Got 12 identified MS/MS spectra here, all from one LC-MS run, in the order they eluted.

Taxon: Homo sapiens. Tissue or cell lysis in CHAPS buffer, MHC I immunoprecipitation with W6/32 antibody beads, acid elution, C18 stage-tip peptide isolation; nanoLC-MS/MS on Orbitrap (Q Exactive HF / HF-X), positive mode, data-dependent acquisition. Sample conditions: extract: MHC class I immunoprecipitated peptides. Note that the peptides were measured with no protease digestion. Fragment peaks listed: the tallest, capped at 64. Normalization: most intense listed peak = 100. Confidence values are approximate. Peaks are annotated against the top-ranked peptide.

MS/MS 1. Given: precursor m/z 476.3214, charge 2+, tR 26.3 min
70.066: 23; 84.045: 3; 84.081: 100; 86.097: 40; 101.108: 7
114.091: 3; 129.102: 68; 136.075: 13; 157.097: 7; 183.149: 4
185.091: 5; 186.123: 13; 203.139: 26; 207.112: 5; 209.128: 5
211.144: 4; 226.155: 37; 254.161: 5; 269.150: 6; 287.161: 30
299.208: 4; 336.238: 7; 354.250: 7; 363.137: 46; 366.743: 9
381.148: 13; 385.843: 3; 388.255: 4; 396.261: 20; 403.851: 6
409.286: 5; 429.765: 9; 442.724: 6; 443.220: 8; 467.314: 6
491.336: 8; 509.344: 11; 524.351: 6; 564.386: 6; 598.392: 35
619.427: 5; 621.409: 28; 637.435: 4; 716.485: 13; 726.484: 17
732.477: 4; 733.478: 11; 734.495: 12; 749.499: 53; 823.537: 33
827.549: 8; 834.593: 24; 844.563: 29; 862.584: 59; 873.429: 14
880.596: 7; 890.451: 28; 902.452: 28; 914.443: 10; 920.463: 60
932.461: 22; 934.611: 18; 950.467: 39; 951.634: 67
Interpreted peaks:
70.066  immonium P
84.081  immonium K-NH3
86.097  immonium L/I
101.108  a1
203.139  y2
209.128  b2-NH3
226.155  b2
299.208  IGK internal
336.238  b3-H2O
354.250  b3
366.743  b7-NH3++
388.255  y4
396.261  KPIG internal
467.314  precursor-H2O++
509.344  PIGKL internal
564.386  b5
598.392  y6
621.409  b6
726.484  y7
732.477  b7-NH3
749.499  b7
823.537  y8
834.593  a8
862.584  b8
951.634  precursor
Ranked matches:
  KPKPIGKLA (0.99)
Formula: C45H82N12O10; Share of listed intensity explained: 52%; Neutral mass: 950.628 Da

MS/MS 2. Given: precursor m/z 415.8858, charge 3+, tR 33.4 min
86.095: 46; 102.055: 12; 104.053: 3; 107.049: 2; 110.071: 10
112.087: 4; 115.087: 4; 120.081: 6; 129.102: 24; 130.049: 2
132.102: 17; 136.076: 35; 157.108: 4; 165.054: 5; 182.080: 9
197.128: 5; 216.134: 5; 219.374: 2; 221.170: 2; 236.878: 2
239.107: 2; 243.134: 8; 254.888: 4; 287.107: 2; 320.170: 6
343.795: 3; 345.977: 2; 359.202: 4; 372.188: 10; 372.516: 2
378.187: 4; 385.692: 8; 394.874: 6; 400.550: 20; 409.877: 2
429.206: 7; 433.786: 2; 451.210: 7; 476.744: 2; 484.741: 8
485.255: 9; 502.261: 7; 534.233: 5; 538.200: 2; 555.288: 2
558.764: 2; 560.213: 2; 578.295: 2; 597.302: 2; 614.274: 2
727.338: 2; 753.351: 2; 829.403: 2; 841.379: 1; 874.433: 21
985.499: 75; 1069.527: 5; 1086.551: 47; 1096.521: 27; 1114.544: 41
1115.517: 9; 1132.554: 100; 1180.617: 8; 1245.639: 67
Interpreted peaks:
86.095  immonium L/I
102.055  immonium E
104.053  immonium M
112.087  immonium R-NH3
132.102  y1
136.076  immonium Y
243.134  y2-H2O
320.170  b2
385.692  b5++
409.877  precursor-H2O+++
429.206  b6++
451.210  b3
484.741  b7-NH3++
614.274  b4
753.351  b5-NH3
985.499  b7
1086.551  a8
1114.544  b8
1245.639  precursor
Ranked matches:
  RYMYRSKEL (0.99)
Formula: C55H88N16O15S; Share of listed intensity explained: 53%; Neutral mass: 1244.636 Da

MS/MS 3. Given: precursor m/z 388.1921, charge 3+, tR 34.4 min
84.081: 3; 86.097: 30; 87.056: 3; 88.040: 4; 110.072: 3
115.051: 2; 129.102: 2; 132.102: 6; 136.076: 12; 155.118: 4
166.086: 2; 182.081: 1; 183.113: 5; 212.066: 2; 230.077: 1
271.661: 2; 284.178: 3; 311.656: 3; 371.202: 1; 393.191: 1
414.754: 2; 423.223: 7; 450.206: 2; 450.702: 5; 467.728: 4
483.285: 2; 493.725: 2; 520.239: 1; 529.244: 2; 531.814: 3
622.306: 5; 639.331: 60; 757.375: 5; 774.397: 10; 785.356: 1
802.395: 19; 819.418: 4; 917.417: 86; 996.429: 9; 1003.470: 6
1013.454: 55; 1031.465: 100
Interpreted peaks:
86.097  immonium L/I
87.056  immonium N
88.040  immonium D
132.102  y1
136.076  immonium Y
230.077  DN internal
311.656  b6-NH3++
393.191  b7-NH3++
450.206  b8-H2O++
450.702  b8-NH3++
622.306  b6-NH3
639.331  b6
774.397  a7
802.395  b7
917.417  b8
1003.470  a9
1013.454  b9-H2O
1031.465  b9
Ranked matches:
  GPRRGDYDNL (0.90)
Formula: C48H75N17O17; Share of listed intensity explained: 85%; Neutral mass: 1161.554 Da

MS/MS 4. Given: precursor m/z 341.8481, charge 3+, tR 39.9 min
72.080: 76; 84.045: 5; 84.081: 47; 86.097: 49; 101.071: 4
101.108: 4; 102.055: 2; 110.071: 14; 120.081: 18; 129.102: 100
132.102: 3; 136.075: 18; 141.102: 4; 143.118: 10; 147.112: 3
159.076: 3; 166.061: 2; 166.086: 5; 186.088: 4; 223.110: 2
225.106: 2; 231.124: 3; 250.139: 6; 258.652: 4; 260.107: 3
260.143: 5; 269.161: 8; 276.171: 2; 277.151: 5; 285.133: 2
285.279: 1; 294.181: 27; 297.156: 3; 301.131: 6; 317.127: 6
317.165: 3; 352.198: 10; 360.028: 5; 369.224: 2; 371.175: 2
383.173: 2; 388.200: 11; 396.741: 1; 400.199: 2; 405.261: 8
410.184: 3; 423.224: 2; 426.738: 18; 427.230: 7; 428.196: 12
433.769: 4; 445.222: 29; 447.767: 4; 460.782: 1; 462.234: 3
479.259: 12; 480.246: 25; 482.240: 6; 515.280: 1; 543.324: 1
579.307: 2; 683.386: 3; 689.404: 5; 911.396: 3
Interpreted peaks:
72.080  immonium V
84.045  immonium E-H2O
84.081  immonium K-NH3
101.071  immonium Q
101.108  a1
102.055  immonium E
120.081  immonium F
166.086  y1
260.143  b2
276.171  y2-H2O
294.181  y2
317.127  MQG internal
371.175  b3-NH3
388.200  b3
423.224  y3
428.196  b4-NH3
445.222  b4
462.234  y4-H2O
480.246  y4
Ranked matches:
  KMQGVGEKF (0.99)
Formula: C45H74N12O13S; Share of listed intensity explained: 44%; Neutral mass: 1022.522 Da

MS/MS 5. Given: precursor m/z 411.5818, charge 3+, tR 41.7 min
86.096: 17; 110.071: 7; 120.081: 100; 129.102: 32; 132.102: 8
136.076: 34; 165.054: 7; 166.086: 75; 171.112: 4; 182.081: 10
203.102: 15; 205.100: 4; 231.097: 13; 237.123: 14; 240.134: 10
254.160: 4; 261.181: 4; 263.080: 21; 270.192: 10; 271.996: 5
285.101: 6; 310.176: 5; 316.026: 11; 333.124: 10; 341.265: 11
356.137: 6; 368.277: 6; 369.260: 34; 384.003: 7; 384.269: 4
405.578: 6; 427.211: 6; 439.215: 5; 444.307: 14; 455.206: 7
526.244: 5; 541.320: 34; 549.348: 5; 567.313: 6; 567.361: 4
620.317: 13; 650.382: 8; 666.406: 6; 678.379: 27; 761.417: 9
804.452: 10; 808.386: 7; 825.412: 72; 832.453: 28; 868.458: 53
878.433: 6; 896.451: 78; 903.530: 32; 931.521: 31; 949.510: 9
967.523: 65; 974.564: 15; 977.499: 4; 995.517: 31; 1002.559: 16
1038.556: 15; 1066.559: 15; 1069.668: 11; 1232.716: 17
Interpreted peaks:
86.096  immonium L/I
136.076  immonium Y
182.081  y1
270.192  b2
310.176  y2
341.265  a3
369.260  b3
405.578  precursor-H2O+++
439.215  y3
549.348  b5-H2O
567.313  y4
567.361  b5
Ranked matches:
  RLVPTVKEKY (0.90)
Formula: C57H97N15O15; Share of listed intensity explained: 13%; Neutral mass: 1231.724 Da

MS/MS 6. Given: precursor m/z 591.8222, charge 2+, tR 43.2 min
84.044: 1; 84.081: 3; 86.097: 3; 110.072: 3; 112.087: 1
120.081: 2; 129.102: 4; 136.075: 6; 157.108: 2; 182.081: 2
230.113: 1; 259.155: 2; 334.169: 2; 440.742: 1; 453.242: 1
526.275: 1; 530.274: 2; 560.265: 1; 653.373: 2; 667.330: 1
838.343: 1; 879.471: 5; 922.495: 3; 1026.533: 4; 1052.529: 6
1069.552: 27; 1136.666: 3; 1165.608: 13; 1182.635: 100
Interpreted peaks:
84.044  immonium E-H2O
86.097  immonium L/I
110.072  immonium H
112.087  immonium R-NH3
120.081  immonium F
334.169  b5++
453.242  b7-NH3++
526.275  b8++
530.274  b4
653.373  y5
667.330  b5
879.471  y7
922.495  b7
1026.533  y8
1182.635  precursor
Ranked matches:
  RFPEHVREI (0.90)
Formula: C53H83N17O14; Share of listed intensity explained: 65%; Neutral mass: 1181.630 Da

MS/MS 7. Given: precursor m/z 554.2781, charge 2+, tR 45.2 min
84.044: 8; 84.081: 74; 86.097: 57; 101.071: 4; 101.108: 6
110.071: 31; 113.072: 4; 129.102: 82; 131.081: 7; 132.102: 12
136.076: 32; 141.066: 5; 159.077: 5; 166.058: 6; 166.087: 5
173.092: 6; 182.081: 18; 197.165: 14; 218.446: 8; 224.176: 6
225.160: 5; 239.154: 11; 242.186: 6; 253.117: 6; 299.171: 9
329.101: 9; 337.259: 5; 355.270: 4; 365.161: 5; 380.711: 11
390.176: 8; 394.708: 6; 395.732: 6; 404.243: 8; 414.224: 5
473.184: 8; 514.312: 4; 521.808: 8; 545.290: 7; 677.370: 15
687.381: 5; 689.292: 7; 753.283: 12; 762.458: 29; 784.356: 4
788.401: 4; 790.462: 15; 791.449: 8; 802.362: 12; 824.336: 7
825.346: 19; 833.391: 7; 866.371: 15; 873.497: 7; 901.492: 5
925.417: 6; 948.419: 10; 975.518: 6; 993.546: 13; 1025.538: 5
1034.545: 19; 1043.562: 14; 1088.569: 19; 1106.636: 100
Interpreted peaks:
84.044  immonium E-H2O
84.081  immonium K-NH3
86.097  immonium L/I
101.108  a1
110.071  immonium H
166.087  y1
224.176  b2-H2O
225.160  b2-NH3
242.186  b2
253.117  y2
337.259  b3-H2O
355.270  b3
390.176  y3
689.292  y6-CH4SO
753.283  y6
866.371  y7
Ranked matches:
  KLISEM(+15.99)HSF (0.99)
Formula: C49H78N12O15S; Share of listed intensity explained: 29%; Neutral mass: 1106.542 Da

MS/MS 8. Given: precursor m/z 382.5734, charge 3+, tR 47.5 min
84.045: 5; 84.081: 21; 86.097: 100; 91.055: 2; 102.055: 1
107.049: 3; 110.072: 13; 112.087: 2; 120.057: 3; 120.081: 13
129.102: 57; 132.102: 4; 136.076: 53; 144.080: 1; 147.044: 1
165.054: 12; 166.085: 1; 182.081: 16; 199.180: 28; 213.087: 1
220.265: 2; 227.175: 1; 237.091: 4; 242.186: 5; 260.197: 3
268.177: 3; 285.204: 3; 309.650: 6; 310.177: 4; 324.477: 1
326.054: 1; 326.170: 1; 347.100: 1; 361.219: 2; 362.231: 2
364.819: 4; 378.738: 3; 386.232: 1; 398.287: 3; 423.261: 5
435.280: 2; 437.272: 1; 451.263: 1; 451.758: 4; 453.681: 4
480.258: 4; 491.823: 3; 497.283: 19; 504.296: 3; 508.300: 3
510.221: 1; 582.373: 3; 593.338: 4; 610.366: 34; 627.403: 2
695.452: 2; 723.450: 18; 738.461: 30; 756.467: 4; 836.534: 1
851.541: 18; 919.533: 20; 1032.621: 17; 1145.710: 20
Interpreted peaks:
84.081  immonium K-NH3
86.097  immonium L/I
112.087  immonium R-NH3
136.076  immonium Y
182.081  y1
199.180  a2
213.087  PD internal
227.175  b2
242.186  IK internal
285.204  KR internal
310.177  y2
326.170  PDL internal
362.231  b6++
398.287  IKR internal
423.261  y3
451.263  y7-H2O++
451.758  y7-NH3++
497.283  KRPD internal
508.300  y8-NH3++
695.452  a6
723.450  b6
836.534  b7
919.533  y7
1032.621  y8
1145.710  precursor
Ranked matches:
  LIKRPDLKY (0.99)
Formula: C54H92N14O13; Share of listed intensity explained: 57%; Neutral mass: 1144.698 Da

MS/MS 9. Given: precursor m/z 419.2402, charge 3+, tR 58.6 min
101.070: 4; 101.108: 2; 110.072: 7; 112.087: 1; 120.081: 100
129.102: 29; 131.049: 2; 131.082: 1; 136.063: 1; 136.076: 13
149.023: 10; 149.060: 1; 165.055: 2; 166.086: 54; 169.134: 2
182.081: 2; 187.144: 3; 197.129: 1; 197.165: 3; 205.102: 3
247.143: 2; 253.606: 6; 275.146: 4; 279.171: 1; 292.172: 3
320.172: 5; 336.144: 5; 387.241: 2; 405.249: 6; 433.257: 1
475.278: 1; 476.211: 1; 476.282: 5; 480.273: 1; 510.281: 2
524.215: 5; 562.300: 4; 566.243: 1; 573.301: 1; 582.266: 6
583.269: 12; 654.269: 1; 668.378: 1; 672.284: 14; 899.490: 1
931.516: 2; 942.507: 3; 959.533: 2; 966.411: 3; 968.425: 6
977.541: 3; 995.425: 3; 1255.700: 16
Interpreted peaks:
101.108  a1
120.081  immonium F
136.076  immonium Y
166.086  y1
279.171  y2
387.241  b3-H2O
405.249  b3
476.282  b4
480.273  b9-H2O++
959.533  b9-H2O
977.541  b9
1255.700  precursor
Ranked matches:
  KYLAKNSATLF (0.90)
Formula: C59H94N14O16; Share of listed intensity explained: 55%; Neutral mass: 1254.699 Da

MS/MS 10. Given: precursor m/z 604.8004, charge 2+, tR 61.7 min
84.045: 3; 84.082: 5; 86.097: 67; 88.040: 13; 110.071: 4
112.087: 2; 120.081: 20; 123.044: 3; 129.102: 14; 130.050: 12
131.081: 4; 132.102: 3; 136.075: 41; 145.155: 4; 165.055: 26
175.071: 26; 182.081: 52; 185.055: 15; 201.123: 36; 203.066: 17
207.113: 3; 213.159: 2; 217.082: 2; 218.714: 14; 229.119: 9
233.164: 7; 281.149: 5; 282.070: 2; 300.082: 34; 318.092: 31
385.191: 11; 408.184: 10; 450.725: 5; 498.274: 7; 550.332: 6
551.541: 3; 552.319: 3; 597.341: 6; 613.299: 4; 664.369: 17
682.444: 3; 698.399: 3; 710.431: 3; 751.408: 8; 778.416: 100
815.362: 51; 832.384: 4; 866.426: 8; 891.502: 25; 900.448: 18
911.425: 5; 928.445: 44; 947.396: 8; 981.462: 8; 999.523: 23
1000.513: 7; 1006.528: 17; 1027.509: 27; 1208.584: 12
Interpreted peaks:
86.097  immonium L/I
88.040  a1
112.087  immonium R-NH3
136.075  immonium Y
175.071  a2
182.081  y1
185.055  b2-H2O
201.123  DI-CO internal
203.066  b2
213.159  LV internal
229.119  DI internal
281.149  y2
300.082  b3-H2O
318.092  b3
385.191  NNR internal
408.184  b7++
498.274  INNR internal
550.332  y4
664.369  y5
778.416  y6
815.362  b7
891.502  y7
900.448  a8
911.425  b8-NH3
928.445  b8
999.523  a9
1006.528  y8
1027.509  b9
1208.584  precursor
Ranked matches:
  DSDINNRLVY (0.99)
Formula: C51H81N15O19; Share of listed intensity explained: 79%; Neutral mass: 1207.586 Da

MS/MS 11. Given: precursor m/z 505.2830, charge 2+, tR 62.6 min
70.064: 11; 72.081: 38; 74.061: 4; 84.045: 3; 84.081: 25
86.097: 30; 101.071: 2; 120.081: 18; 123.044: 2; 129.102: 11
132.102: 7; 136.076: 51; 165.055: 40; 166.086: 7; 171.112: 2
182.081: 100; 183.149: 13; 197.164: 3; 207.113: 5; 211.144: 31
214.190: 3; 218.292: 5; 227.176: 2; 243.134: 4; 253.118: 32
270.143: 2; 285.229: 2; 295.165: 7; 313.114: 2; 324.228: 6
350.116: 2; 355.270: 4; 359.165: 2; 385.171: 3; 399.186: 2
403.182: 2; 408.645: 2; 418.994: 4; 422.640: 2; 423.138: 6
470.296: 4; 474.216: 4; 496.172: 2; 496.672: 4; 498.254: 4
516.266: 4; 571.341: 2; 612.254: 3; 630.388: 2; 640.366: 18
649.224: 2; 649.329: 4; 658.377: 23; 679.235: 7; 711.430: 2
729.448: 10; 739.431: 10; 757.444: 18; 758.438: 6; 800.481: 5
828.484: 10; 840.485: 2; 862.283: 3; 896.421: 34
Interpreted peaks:
72.081  immonium V
74.061  immonium T
84.081  immonium K-NH3
86.097  immonium L/I
136.076  immonium Y
171.112  VA internal
182.081  y1
214.190  a2
227.176  IL internal
253.118  y2
355.270  b3
403.182  DTSV internal
470.296  b4
571.341  b5
640.366  b6-H2O
658.377  b6
729.448  a7
739.431  b7-H2O
757.444  b7
800.481  a8
828.484  b8
Ranked matches:
  KILDTSVAY (0.99)
Formula: C46H76N10O15; Share of listed intensity explained: 58%; Neutral mass: 1008.551 Da

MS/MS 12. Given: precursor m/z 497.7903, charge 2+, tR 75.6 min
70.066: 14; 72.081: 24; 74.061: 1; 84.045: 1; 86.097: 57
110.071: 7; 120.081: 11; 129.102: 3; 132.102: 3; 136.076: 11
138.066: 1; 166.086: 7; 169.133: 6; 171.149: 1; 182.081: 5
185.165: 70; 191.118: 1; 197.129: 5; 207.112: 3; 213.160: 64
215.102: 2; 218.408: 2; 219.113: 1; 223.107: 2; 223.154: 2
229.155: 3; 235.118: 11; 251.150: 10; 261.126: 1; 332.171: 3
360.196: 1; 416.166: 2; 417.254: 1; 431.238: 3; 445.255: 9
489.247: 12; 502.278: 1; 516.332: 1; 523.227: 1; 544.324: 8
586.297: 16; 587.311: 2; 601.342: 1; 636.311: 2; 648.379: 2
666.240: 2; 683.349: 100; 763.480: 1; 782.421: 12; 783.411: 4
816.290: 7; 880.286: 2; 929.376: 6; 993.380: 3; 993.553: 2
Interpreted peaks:
70.066  immonium P
72.081  immonium V
86.097  immonium L/I
110.071  immonium H
136.076  immonium Y
169.133  VP-CO internal
182.081  y1
185.165  a2
197.129  VP internal
213.160  b2
223.154  HL-CO internal
235.118  PH internal
251.150  HL internal
332.171  PPH internal
431.238  VPPH internal
445.255  PPHL internal
489.247  y4
502.278  PPHLG internal
586.297  y5
683.349  y6
782.421  y7
Ranked matches:
  IVVPPHLGY (0.99)
Formula: C49H75N11O11; Share of listed intensity explained: 83%; Neutral mass: 993.566 Da